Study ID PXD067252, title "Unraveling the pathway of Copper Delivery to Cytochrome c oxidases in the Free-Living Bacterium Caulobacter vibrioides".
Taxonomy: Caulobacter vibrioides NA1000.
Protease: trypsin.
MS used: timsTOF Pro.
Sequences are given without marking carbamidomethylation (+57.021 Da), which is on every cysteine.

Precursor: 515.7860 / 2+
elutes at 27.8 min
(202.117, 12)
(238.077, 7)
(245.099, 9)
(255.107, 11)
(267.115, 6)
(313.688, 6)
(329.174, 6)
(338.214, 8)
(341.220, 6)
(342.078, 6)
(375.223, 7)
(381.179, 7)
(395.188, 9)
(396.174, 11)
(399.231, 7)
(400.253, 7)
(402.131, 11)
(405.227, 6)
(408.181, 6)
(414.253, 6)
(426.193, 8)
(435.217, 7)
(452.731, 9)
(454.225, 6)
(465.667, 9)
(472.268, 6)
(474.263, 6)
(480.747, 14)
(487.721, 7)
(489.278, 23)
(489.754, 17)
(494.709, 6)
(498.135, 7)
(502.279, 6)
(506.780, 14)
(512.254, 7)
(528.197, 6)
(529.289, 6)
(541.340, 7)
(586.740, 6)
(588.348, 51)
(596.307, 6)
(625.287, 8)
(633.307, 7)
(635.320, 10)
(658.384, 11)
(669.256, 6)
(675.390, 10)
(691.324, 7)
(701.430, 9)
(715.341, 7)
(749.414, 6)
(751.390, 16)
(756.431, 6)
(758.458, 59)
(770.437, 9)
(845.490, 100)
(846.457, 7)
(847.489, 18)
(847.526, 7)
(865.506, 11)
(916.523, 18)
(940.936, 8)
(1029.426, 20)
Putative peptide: NASGLVNLSR
Estimated confidence: very high
PTMs: none | Formula: C42H75N15O15 | Calculated monoisotopic mass: 1029.5567 Da | Cleavages seen: 6 of 9 | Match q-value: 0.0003 | Source protein: Major facilitator superfamily transporter (CCNA_03831, A0A0H3CDB1) | Organism: Caulobacter vibrioides | Measured neutral mass: 1029.557 Da | Order taken from the database: N7-R10
Annotation: 255.11 -> b3-H2O, 426.19 -> b5-NH3, 489.28 -> y4, 506.78 -> precursor-H2O(2+), 588.35 -> y5, 701.43 -> y6, 758.46 -> y7, 845.49 -> y8, 916.52 -> y9